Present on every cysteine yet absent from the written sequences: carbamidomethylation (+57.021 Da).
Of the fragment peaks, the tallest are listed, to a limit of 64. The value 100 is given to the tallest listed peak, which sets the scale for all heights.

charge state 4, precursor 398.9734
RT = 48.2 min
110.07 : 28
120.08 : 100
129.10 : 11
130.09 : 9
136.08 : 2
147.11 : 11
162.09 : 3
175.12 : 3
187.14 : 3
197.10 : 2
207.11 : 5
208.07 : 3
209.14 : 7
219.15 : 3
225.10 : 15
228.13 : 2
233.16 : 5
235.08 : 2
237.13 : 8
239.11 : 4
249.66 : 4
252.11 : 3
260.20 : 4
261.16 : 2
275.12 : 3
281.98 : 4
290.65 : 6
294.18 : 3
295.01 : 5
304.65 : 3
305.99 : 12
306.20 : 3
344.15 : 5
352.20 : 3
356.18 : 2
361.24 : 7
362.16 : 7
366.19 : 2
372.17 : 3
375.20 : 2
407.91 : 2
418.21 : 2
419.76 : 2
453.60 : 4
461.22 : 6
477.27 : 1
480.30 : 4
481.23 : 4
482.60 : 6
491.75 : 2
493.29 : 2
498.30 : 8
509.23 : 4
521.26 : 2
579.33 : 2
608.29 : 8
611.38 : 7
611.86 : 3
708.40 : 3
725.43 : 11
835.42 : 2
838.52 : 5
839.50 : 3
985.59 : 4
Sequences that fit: {"FSHHVFLNLHTLK": "99%"}
Modified residues: none
Mass error: +1.4 ppm
Intensity explained: 82%
Protein's organism: Homo sapiens
Order not shown by the fragments: none
Fragment matches: H immonium 110.07, F immonium 120.08, y1-H2O 129.10, y1-NH3 130.09, y1 147.11, int SH-CO 197.10, a2 207.11, int HV-CO 209.14, int SH 225.10, int LN 228.13, int FL-CO 233.16, int HV 237.13, int HT 239.11, y4^2 249.66, y2 260.20, int FL 261.16, int HH 275.12, b5^2 304.65, y5^2 306.20, int SHH-H2O 344.15, int LHT 352.20, y3 361.24, int SHH 362.16, b3 372.17, int FLN 375.20, y10^3 407.91, y7^2 419.76, y11^3 453.60, int SHHV 461.22, y4-H2O 480.30, a4 481.23, y12^3 482.60, b8^2 491.75, y8^2 493.29, y4 498.30, b4 509.23, int HHVF 521.26, b5 608.29, y6-NH3 708.40, y6 725.43, y7 838.52, y8 985.59

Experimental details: Species of origin: Homo sapiens. Tandem mass spectra were obtained by HCD.